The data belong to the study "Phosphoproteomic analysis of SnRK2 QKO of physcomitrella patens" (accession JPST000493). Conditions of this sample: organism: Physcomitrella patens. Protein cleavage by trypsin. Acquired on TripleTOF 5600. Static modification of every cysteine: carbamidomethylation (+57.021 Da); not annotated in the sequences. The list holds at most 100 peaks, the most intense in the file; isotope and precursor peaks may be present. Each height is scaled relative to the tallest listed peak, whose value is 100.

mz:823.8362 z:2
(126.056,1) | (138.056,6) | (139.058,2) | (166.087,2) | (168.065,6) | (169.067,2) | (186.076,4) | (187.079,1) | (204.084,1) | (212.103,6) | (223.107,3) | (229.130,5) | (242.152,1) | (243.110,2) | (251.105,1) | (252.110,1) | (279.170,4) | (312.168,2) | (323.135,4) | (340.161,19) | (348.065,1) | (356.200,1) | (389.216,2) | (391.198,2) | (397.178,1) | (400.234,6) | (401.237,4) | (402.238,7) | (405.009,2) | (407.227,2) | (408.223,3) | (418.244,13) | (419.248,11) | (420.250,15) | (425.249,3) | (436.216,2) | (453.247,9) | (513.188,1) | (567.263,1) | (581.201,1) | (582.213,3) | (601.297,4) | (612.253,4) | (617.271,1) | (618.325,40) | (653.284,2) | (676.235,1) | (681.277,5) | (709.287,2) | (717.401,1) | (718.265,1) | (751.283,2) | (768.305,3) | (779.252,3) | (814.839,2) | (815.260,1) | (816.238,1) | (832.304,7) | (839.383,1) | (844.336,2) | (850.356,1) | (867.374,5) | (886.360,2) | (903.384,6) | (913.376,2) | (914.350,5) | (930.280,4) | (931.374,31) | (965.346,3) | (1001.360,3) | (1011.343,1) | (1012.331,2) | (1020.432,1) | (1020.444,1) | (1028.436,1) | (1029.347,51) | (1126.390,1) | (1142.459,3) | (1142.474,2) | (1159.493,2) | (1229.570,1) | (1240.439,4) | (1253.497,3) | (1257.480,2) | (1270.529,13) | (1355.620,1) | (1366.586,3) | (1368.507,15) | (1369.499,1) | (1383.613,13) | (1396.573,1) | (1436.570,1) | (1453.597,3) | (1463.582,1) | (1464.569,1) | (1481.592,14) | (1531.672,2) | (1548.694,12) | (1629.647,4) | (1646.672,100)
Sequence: SYS(+79.97)NM(+15.99)HNVPNQLF (probable)
PTMs: phosphorylation on S3 and oxidation on M5; Elemental formula: C68H100N19O25PS; Calculated monoisotopic mass: 1645.6596 Da; Precursor error: -1.1 ppm; Intensity explained: 66%; Cleavages seen: 9 of 12; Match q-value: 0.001; Neutral mass: 1645.658 Da; Cleavage: one end was not made by the enzyme
Peak annotations: 166.087 [y1]; 212.103 [PN internal]; 223.107 [a2]; 242.152 [QL internal]; 243.110 [NQ internal]; 251.105 [b2]; 252.110 [HN internal]; 279.170 [y2]; 340.161 [PNQ internal]; 389.216 [y3-H2O]; 407.227 [y3]; 453.247 [PNQL internal]; 513.188 [NM(+15.99)HN internal]; 581.201 [b5-H3PO4]; 601.297 [y5-NH3]; 618.325 [y5]; 676.235 [b11-NH3^2]; 717.401 [y6]; 718.265 [b6-H3PO4]; 814.839 [precursor-H2O^2]; 816.238 [b6]; 832.304 [b7-H3PO4]; 930.280 [b7]; 931.374 [b8-H3PO4]; 965.346 [b8-CH4SO]; 1001.360 [a8]; 1011.343 [b8-H2O]; 1012.331 [b8-NH3]; 1028.436 [b9-H3PO4]; 1029.347 [b8]; 1126.390 [b9]; 1142.474 [b10-H3PO4]; 1229.570 [y10]; 1240.439 [b10]; 1270.529 [b11-H3PO4]; 1368.507 [b11]; 1369.499 [b11 13C]; 1383.613 [b12-H3PO4]; 1396.573 [y11]; 1453.597 [a12]; 1463.582 [b12-H2O]; 1481.592 [b12]; 1646.672 [precursor]